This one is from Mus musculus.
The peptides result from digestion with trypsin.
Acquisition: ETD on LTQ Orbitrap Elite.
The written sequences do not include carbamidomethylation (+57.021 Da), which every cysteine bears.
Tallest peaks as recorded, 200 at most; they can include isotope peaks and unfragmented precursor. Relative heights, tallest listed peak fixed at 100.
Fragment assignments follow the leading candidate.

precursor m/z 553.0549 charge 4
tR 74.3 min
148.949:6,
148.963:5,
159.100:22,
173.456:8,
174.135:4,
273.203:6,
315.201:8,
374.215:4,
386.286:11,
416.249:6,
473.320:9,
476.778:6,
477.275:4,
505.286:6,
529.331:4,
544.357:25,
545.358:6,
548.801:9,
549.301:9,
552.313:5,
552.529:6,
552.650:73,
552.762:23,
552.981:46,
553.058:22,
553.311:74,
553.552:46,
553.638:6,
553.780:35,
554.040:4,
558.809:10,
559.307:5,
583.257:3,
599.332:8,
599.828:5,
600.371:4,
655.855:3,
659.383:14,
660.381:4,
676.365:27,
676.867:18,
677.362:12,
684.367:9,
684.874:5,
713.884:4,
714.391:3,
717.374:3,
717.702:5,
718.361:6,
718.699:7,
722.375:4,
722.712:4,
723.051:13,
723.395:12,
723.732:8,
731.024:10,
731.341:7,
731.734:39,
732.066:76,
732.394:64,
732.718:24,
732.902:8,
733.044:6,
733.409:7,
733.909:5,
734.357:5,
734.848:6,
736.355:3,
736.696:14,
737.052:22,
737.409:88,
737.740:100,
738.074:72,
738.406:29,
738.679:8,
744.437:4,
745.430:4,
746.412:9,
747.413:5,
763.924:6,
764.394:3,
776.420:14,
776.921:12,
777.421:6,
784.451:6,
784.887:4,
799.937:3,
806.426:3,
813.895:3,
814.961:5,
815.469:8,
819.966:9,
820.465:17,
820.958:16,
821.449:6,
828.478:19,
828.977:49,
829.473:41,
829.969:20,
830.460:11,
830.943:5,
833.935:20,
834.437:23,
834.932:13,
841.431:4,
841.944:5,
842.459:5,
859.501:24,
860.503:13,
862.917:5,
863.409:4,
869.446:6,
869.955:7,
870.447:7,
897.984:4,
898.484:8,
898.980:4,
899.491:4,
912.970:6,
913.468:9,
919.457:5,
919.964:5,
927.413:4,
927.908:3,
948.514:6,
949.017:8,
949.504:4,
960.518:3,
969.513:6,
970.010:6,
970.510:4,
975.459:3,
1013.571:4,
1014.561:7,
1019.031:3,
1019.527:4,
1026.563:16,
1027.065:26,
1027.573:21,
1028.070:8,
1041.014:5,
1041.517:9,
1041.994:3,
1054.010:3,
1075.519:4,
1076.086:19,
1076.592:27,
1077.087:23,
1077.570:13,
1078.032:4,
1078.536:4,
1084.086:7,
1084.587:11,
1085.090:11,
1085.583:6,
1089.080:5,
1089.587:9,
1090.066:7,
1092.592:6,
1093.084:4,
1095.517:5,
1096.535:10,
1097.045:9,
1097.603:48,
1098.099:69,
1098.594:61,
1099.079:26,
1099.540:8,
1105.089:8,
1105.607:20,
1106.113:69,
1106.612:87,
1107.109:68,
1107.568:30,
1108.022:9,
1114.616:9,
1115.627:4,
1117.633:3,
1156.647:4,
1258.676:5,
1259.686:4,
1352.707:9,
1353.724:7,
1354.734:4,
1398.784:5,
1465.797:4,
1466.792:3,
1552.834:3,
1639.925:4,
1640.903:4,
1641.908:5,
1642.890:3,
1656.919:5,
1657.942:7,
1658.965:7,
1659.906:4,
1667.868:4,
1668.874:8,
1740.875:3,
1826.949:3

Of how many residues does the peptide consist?
22 residues in total.

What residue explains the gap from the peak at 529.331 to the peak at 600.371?
Taking the difference yields 71.040, in agreement with alanine (A), residue mass 71.037.

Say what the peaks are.
ion	m/z
z1+	159.100
c1+	174.135
c2+	273.203
z2+	315.201
c3+	386.286
z3+	416.249
c4+	473.320
z9++	476.778
z9++ isotope	477.275
z10++	505.286
z4+	529.331
c5+	544.357
c5+ isotope	545.358
z11++	548.801
z11++ isotope	549.301
prec++++	553.058
z12++	599.332
z5+	600.371
c6+	659.383
c6+ isotope	660.381
z14++	676.365
z14++ isotope	676.867
c15++	713.884
c15++ isotope	714.391
c7+	746.412
c7+ isotope	747.413
z16++	776.420
z16++ isotope	776.921
z16++ 2nd isotope	777.421
z7+	784.451
z17++	833.935
z17++ isotope	834.437
z17++ 2nd isotope	834.932
c8+	859.501
c8+ isotope	860.503
z18++	869.446
z18++ isotope	869.955
c19++	897.984
c19++ isotope	898.484
c19++ 2nd isotope	898.980
z19++	912.970
z19++ isotope	913.468
c20++	948.514
c20++ isotope	949.017
z20++	969.513
z20++ isotope	970.010
z20++ 2nd isotope	970.510
c10+	1013.571
z21++	1019.031
z21++ isotope	1019.527
c21++	1026.563
c21++ isotope	1027.065
c21++ 2nd isotope	1027.573
c21++ 3rd isotope	1028.070
z11+H+	1097.603
c11+	1114.616
c11+ isotope	1115.627
c13+	1258.676
c13+ isotope	1259.686
z16+H+	1552.834
z17+H+	1667.868
z17+H+ isotope	1668.874

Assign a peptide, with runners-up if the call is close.
1) RVLSADSLGPTSGAPSPAITRR (confidence 99%)

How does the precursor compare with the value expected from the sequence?
The m/z should be 553.0566 in theory, so the error is -3.2 ppm.

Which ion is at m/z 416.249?
mz=416.249; ion=z3+; description=the last 3 residues (TRR), charge 1+

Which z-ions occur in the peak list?
z1, z2, z3, z4, z5, z7, z9, z10, z11, z12, z14, z16, z17, z18, z19, z20 and z21.